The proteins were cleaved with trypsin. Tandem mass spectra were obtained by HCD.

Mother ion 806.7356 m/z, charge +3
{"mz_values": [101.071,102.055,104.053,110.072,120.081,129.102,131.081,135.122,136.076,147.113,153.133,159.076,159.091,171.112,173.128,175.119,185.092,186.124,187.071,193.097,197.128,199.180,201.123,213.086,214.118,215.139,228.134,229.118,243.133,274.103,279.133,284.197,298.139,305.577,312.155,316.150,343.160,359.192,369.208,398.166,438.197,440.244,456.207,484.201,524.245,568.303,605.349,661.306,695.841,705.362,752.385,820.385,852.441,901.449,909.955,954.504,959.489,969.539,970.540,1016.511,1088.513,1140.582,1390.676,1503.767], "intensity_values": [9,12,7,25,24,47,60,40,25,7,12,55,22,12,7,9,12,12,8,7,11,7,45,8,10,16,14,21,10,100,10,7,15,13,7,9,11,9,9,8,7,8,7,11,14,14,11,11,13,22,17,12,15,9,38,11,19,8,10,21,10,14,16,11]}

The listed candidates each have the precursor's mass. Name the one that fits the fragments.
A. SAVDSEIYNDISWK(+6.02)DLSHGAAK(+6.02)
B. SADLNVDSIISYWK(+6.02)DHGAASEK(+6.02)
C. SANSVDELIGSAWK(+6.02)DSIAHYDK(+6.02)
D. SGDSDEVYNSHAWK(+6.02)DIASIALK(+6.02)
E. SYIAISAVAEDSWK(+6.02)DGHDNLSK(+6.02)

B
The counts of b and y ions that match are 2 for A, 18 for B, 2 for C, 1 for D and 1 for E.

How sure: 99%
Peak assignments: 153.133 (y1+ +K(+6.02)) | 369.208 (y3+ +SE) | 440.244 (y4+ +A) | 568.303 (y6+ +GA) | 705.362 (y7+ +H) | 820.385 (y8+ +D) | 954.504 (y9+ +K(+6.02)) | 1140.582 (y10+ +W) | 1390.676 (y12+ +SY) | 695.841 (y12++) | 1503.767 (y13+ +I) | 752.385 (y13++) | 852.441 (y15++ +SI) | 909.955 (y16++ +D) | 959.489 (y17++ +V) | 1016.511 (y18++ +N) | 159.076 (b2+ +SA) | 274.103 (b3+ +D) | 135.122 (y1-H2O+) | 901.449 (y16-NH3++) | 484.201 (b5-NH3+) | 131.081 (a2+) | 173.128 (int SI-CO) | 186.124 (int NV-CO) | 187.071 (int AD) | 201.123 (int SI) | 214.118 (int NV) | 228.134 (int LN) | 229.118 (int DL) | 298.139 (int DSI-H2O) | 316.150 (int DSI) | 343.160 (int DLN) | 102.055 (imm E) | 110.072 (imm H) | 136.076 (imm Y) | 159.091 (imm W)